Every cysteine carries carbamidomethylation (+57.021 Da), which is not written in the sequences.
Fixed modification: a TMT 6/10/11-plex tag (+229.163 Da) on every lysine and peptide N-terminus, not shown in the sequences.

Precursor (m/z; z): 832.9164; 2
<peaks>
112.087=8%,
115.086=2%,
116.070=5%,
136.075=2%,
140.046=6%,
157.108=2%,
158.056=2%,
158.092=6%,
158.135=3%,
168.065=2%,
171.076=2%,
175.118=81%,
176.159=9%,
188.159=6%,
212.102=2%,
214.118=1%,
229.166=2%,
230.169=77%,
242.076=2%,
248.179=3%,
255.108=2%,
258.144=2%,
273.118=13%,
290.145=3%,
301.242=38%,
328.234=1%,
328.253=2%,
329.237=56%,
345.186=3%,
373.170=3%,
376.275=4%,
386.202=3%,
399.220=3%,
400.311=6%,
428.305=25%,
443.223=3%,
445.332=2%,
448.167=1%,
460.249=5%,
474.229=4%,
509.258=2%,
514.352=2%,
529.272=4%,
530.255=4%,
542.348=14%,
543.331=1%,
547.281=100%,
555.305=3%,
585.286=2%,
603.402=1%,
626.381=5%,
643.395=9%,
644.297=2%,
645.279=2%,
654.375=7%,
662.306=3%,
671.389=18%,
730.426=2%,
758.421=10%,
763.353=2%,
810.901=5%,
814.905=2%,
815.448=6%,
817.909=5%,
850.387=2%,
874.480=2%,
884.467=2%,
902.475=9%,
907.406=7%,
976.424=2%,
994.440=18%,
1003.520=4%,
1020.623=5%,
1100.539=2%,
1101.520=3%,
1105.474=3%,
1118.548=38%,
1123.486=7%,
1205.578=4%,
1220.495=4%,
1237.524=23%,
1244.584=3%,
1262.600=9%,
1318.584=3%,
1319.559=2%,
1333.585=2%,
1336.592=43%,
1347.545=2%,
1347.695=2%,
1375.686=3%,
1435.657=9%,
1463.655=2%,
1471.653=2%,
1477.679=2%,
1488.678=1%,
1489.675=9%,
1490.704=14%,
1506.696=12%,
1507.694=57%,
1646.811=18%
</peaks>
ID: VVNESGSTDSGLDR, firm
PTMs: only the fixed ones | Mass error: -2.0 ppm | Bonds covered: 13 of 13 | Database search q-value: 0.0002 | Measured neutral mass: 1663.818 Da
Annotation:
- 175.12: y1+
- 290.15: y2+
- 460.25: y4+
- 547.28: y5+
- 662.31: y6+
- 763.35: y7+
- 850.39: y8+
- 907.41: y9+
- 994.44: y10+
- 1123.49: y11+
- 1237.52: y12+
- 1336.59: y13+
- 329.24: b1+
- 428.31: b2+
- 542.35: b3+
- 671.39: b4+
- 758.42: b5+
- 815.45: b6+
- 902.48: b7+
- 1003.52: b8+
- 1118.55: b9+
- 1205.58: b10+
- 1262.60: b11+
- 1375.69: b12+
- 1490.70: b13+
- 157.11: y1-H2O+
- 158.09: y1-NH3+
- 273.12: y2-NH3+
- 386.20: y3-NH3+
- 443.22: y4-NH3+
- 529.27: y5-H2O+
- 530.26: y5-NH3+
- 644.30: y6-H2O+
- 645.28: y6-NH3+
- 976.42: y10-H2O+
- 1105.47: y11-H2O+
- 1220.50: y12-NH3+
- 1318.58: y13-H2O+
- 1319.56: y13-NH3+
- 884.47: b7-H2O+
- 1100.54: b9-H2O+
- 1101.52: b9-NH3+
- 1244.58: b11-H2O+
- 301.24: a1+
- 400.31: a2+
- 514.35: a3+
- 643.40: a4+
- 730.43: a5+
- 874.48: a7+
- 1347.70: a12+
- 214.12: internal VN
- 258.14: internal SGL
- 373.17: internal DSGL
- 112.09: Imm-R-NH3
- 230.17: tag ion

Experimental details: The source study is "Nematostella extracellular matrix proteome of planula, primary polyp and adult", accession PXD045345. Species of origin: Nematostella vectensis. The sample: material: decellularized mesoglea (extracellular matrix). Proteins were digested with trypsin. The instrument was Q Exactive.